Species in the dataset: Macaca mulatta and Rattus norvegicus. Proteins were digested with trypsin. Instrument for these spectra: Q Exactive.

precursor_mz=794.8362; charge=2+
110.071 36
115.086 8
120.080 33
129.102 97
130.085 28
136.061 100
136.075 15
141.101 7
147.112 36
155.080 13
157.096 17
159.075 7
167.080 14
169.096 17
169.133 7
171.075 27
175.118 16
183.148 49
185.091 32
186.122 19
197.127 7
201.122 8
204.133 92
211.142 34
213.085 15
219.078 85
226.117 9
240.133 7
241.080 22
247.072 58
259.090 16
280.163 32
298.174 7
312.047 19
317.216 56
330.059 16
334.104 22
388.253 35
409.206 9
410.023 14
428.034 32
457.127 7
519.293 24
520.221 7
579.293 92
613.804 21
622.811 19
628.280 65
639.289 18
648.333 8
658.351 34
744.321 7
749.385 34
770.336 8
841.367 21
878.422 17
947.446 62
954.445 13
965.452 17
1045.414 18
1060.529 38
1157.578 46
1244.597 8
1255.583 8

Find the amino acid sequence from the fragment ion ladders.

Neutral precursor mass: 1587.658 Da, from m/z 794.8362 at charge 2+.

Take water plus a proton (19.018) as the start and read the y series from the C-terminus:
y1 147.112: +128.094 = K
y2 204.133: +57.021 = G
y3 317.216: +113.083 = L/I
y4 388.253: +71.037 = A
y5 519.293: +131.040 = M
y6 648.333: +129.040 = E
y7 749.385: +101.052 = T
y8 878.422: +129.037 = E
y9 1045.414: +166.992 = S(+79.97)
From: last y ion; to: whole peptide (MH+); difference: 543.25 = an unresolved gap

b ions in order from the N-terminus, measured from a proton (1.007):
b2 247.072: +246.065 = a gap (could be D + M, in either order)
b3 334.104: +87.032 = S

From b 334.104, y 1045.414 and the neutral mass: 210.15 = a gap (could be L/I + P, in either order)

From these steps alone: {246.065}S{210.15}S(+79.97)ETEMALGK. Read L as L or I.

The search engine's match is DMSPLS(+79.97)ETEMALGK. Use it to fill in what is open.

246.065: DM, 246.067 by calculation
210.15: PL, 210.137 by calculation
Its calculated mass is 1587.656 Da, and the precursor gives 1587.658.

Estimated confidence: 99%
Fragment annotation: [(129.102, "y(1)-H2O"), (130.085, "y(1)-NH3"), (147.112, "y(1)"), (157.096, "SP-CO internal"), (167.080, "SP-H2O internal"), (183.148, "PL-CO internal"), (185.091, "SP internal"), (186.122, "y(2)-H2O"), (204.133, "y(2)"), (211.142, "PL internal"), (219.078, "a(2)"), (247.072, "b(2)"), (280.163, "SPL-H2O internal"), (298.174, "SPL internal"), (317.216, "y(3)"), (334.104, "b(3)"), (388.253, "y(4)"), (519.293, "y(5)"), (579.293, "y(11)-H3PO4^2+"), (622.811, "y(12)-H3PO4^2+"), (628.280, "y(11)^2+"), (648.333, "y(6)"), (749.385, "y(7)"), (878.422, "y(8)"), (947.446, "y(9)-H3PO4"), (1045.414, "y(9)"), (1060.529, "y(10)-H3PO4"), (1157.578, "y(11)-H3PO4")]